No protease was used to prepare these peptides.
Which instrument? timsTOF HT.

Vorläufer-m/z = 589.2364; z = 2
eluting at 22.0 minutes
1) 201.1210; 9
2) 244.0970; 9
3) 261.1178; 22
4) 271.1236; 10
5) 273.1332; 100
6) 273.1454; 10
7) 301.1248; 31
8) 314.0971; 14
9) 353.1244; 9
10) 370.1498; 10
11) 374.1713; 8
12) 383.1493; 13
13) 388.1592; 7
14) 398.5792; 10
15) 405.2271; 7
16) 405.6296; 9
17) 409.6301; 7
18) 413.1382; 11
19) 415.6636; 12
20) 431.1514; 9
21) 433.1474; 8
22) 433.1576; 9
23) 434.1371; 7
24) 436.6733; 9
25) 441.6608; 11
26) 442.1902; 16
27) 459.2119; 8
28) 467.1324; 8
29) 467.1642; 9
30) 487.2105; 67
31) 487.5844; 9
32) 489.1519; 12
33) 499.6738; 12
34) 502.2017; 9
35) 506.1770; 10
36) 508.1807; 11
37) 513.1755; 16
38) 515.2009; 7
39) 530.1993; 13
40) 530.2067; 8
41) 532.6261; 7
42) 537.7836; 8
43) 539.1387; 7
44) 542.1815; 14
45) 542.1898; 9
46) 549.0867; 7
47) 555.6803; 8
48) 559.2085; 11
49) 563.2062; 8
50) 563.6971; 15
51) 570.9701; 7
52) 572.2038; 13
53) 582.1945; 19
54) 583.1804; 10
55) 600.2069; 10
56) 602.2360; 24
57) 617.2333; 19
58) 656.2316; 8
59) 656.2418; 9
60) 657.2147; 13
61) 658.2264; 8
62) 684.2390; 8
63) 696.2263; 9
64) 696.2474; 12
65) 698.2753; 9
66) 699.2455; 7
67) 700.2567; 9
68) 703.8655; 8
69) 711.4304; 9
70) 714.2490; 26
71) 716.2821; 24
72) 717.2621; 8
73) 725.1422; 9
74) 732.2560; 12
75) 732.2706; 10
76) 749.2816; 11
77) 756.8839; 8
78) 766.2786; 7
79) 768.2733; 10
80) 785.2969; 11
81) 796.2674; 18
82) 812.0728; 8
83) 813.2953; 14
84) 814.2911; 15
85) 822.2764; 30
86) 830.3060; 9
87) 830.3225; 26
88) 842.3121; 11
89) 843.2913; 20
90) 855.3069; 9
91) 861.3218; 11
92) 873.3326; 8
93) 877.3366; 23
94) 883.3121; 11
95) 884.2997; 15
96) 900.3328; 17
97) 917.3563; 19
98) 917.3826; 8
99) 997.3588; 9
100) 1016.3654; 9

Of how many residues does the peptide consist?
A total of 9 residues.

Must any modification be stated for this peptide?
The answer is no.

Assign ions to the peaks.
244.0970,y2-NH3
261.1178,y2
273.1332,a2
301.1248,b2
431.1514,internal-DNNS
459.2119,a3
487.2105,b3
530.1993,internal-WDNN
559.2085,y5-NH3
602.2360,b4
698.2753,b5-H2O
699.2455,b5-NH3
716.2821,b5
813.2953,b6-NH3
830.3225,b6
877.3366,y7
900.3328,b7-NH3
917.3563,b7

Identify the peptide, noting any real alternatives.
NWWDNNSNQ
Confidence: very strong
Also possible: none

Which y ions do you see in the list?
y2 and y7.

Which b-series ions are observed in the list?
b2, b3, b4, b5, b6 and b7.

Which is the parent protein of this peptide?
Pancreatic alpha-amylase 2a5 (Amy2a5, P00688), residues 420 to 428 (other genes whose proteins hold it: 3).

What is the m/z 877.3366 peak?
Peak at m/z 877.3366, assigned y7: the last 7 residues (WDNNSNQ), charge 1+.